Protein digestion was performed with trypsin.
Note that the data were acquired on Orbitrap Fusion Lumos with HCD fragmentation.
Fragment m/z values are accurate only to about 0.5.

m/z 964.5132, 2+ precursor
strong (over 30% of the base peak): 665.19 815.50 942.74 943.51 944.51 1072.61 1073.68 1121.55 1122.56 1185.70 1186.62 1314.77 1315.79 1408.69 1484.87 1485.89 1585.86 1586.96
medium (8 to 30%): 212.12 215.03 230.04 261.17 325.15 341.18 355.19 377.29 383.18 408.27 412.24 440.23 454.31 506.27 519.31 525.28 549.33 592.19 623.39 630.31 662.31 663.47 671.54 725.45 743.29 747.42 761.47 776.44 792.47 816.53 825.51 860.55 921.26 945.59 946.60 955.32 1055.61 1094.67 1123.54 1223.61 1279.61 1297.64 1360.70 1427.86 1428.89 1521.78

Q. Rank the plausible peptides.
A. AASITGLEIQEPLVEMAR, 99%

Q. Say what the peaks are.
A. b3-H2O 212.12; b3 230.04; b4-H2O 325.15; y3 377.29; y4 506.27; b8-H2O 725.45; y13 2+ or b8 743.29; y7 815.50; y7 iso1 816.53; y8 944.51; y8 iso1 945.59; y9-NH3 1055.61; y9 1072.61; y9 iso1 1073.68; y10 1185.70; y10 iso1 1186.62; y11 1314.77; y11 iso1 1315.79; y12 1427.86; y12 iso1 1428.89; y13 1484.87; y13 iso1 1485.89; y14 1585.86; y14 iso1 1586.96

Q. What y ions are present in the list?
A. y3, y4, y7, y8, y9, y10, y11, y12, y13 and y14.

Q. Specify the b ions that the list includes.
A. b3.

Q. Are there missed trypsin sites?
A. No, none.

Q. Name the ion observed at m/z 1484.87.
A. The peak at m/z 1484.87 is y13: the last 13 residues (GLEIQEPLVEMAR), charge 1+.